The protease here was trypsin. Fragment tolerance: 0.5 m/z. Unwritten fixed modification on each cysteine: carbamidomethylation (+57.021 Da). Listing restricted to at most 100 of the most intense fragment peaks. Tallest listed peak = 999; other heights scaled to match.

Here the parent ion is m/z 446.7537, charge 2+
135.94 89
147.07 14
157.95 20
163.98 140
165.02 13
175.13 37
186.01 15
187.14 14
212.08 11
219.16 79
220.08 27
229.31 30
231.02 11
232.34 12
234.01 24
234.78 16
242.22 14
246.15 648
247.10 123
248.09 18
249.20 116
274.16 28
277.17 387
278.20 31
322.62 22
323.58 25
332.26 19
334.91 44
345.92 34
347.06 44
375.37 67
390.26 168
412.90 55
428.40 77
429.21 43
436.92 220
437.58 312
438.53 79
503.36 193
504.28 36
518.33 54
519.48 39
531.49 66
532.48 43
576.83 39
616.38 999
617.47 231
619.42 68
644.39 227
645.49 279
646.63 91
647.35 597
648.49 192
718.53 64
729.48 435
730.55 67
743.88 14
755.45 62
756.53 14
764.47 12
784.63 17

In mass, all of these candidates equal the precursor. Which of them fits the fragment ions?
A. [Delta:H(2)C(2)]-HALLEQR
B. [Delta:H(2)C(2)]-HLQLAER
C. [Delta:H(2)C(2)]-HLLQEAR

The answer is C. How many b and y ions does each candidate match? 6 for A, 8 for B and 12 for C.

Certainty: highly likely, 85%
Peak annotations:
175.13 → y1
246.15 → y2
503.36 → y4
616.38 → y5
729.48 → y6
163.98 → b1
277.17 → b2
390.26 → b3
518.33 → b4
647.35 → b5
718.53 → b6
249.20 → a2
437.58 → p-H2O++
504.28 → y4 isotope
617.47 → y5 isotope
648.49 → b5 isotope
730.55 → y6 isotope